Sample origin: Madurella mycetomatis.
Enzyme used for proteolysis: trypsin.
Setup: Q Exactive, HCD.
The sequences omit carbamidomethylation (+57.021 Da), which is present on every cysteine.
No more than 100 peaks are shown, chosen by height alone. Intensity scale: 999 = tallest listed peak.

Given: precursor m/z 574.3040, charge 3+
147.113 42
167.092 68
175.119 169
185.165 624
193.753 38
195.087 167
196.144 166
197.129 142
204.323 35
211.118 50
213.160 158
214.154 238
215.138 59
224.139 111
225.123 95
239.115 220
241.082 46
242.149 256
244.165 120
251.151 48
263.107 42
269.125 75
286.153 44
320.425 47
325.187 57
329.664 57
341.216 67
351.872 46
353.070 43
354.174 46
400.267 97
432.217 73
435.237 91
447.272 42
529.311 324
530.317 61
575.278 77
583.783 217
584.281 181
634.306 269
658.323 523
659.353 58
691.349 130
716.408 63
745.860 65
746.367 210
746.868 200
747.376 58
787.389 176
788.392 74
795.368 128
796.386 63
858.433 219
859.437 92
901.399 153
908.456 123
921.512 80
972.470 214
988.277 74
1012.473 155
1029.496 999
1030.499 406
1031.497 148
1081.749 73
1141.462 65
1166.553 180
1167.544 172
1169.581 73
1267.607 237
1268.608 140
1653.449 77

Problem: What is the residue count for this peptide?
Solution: Length: 15 residues.

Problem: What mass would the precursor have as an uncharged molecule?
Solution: First m/z − 1.00728, then × 3: 1719.890 Da.

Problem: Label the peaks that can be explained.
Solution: y1 = 147.113; HG-CO internal = 167.092; a2 = 185.165; HG internal = 195.087; IT-H2O internal = 197.129; TH-CO internal = 211.118; b2 = 213.160; LQ-CO internal = 214.154; IT internal = 215.138; TH internal = 239.115; LQ internal = 242.149; y2 = 244.165; ER internal = 286.153; b3 = 341.216; y3 = 400.267; y4 = 529.311; y4 isotope = 530.317; y10(2+) = 583.783; y10(2+) isotope = 584.281; y11(2+) = 634.306; y13-NH3(2+) = 746.367; y13-NH3(2+) isotope = 746.868; y13-NH3(2+) 2nd isotope = 747.376; y6 = 787.389; y6 isotope = 788.392; y7 = 858.433; y7 isotope = 859.437; y8 = 972.470; y9-NH3 = 1012.473; y9 = 1029.496; y9 isotope = 1030.499; y9 2nd isotope = 1031.497; y10 = 1166.553; y11 = 1267.607; y11 isotope = 1268.608

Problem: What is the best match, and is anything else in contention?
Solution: {"VLQITHGNAEEERPK": "near certain"}